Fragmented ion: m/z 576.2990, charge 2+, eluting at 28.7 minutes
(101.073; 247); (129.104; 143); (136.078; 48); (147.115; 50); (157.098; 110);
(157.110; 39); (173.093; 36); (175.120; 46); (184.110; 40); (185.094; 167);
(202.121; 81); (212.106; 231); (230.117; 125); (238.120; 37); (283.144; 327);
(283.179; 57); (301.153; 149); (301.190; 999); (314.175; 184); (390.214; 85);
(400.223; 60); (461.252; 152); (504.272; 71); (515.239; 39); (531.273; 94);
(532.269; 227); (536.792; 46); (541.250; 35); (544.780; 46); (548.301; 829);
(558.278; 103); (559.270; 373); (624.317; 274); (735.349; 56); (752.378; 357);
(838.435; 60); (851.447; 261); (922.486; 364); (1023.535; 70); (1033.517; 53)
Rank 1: (+57.02)-ATAVQYAGTGR
Confidence in the match: 85%
Other contenders: nothing close
Modified residues: carbamidomethylation on the N-terminus; Elemental formula: C48H78N16O17; Mass error: +9.0 ppm; Explained intensity: 44%; Bonds covered: 8 of 10; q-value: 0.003; Source protein: Small ribosomal subunit protein uS9 (rpsI, A0AB35FZT5); Position in protein: 2-12; Observed mass: 1150.583 Da; Residues the ladder does not order: G8-G10
Peaks accounted for: {"y9": 922.486, "y7": 752.378, "b3-H2O": 283.144, "y6": 624.317, "y8": 851.447, "a1": 101.073, "b2-H2O": 212.106, "y5": 461.252, "b3": 301.153, "b2": 230.117, "y4": 390.214, "a2": 202.121, "y10": 1023.535, "b4": 400.223, "y7-NH3": 735.349, "imm(Y)": 136.078, "y1": 175.120, "y1-H2O": 157.110, "internal TA": 173.093}

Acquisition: The sample: material: bacterial cells; medium: meat simulation medium; time: exponential growth phase. Enzymatic digestion was performed using trypsin. Tandem mass spectra were obtained on Q Exactive HF-X by means of HCD fragmentation.